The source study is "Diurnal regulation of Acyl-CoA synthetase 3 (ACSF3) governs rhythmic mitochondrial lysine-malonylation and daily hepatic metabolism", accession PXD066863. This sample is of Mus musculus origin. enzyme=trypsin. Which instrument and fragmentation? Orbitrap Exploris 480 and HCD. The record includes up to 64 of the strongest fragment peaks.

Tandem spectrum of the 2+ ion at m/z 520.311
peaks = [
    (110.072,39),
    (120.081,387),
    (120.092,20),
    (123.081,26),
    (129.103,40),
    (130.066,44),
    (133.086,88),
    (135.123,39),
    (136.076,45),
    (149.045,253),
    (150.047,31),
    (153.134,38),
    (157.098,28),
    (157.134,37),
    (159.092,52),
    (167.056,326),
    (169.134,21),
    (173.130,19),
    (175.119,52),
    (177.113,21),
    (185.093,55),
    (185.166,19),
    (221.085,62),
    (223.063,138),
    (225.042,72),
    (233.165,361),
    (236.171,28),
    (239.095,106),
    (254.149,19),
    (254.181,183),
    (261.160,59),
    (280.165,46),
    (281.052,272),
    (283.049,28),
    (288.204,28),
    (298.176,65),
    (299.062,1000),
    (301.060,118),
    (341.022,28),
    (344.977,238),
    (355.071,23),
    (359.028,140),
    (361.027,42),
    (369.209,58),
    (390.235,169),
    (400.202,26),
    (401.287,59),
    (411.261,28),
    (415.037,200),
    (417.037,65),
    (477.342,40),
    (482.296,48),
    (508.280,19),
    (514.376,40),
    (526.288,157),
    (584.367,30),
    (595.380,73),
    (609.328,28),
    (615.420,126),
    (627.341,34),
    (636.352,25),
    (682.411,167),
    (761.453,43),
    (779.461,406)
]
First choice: LFPSLLDTK(+6), 0.99
Molecular formula: C43[13C]6H80N10O14 | Protein match: Glycine N-acyltransferase (Glyat, Q91XE0) | Residues whose order the peaks leave open: L1-F2
Identified fragments: 153.13 [y(1)]; 254.18 [y(2)]; 369.21 [y(3)]; 482.30 [y(4)]; 595.38 [y(5)]; 682.41 [y(6)]; 779.46 [y(7)]; 390.24 [y(7)++]; 261.16 [b(2)]; 135.12 [y(1)-H2O]; 236.17 [y(2)-H2O]; 761.45 [y(7)-H2O]; 233.17 [a(2)]; 280.17 [internal PSL-H2O]; 298.18 [internal PSL]; 411.26 [internal PSLL]; 526.29 [internal PSLLD]; 627.34 [internal PSLLDT]; 120.08 [imm F]